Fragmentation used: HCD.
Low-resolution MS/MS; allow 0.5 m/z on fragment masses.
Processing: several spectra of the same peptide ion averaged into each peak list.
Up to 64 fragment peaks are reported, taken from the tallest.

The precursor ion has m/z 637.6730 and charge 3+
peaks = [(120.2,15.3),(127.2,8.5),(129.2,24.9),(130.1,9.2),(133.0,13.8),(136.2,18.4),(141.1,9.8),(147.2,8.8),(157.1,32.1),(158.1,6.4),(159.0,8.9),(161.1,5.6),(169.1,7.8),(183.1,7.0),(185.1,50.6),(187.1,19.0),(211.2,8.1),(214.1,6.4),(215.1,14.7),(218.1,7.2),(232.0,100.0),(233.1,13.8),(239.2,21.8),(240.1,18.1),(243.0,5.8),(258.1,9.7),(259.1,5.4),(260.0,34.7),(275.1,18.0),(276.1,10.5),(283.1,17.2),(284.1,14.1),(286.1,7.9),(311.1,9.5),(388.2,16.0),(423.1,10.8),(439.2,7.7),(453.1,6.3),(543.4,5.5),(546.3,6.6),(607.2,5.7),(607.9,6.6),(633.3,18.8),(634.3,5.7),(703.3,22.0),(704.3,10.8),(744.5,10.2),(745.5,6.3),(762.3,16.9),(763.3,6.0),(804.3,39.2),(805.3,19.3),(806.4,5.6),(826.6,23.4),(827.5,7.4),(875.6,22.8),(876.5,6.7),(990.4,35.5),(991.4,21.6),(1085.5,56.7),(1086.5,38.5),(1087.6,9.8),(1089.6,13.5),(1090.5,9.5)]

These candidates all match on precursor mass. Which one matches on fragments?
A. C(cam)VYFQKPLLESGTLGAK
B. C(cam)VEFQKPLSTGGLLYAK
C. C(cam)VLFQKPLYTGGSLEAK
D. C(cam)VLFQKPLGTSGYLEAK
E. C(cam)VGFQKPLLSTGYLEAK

A
The counts of b and y ions that match are 15 for A, 8 for B, 6 for C, 5 for D and 5 for E.

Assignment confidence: near certain
Fragment matches: 147.2 [y1], 218.1 [y2], 275.1 [y3], 388.2 [y4], 546.3 [y6], 633.3 [y7], 875.6 [y9], 1085.5 [y11], 543.4 [y11²⁺], 607.2 [y12²⁺], 826.6 [y15²⁺], 260.0 [b2], 423.1 [b3], 258.1 [y3-NH3], 243.0 [b2-NH3], 133.0 [a1], 232.0 [a2], 762.3 [y8 or b13²⁺], 634.3 [y7 isotope], 876.5 [y9 isotope], 1086.5 [y11 isotope]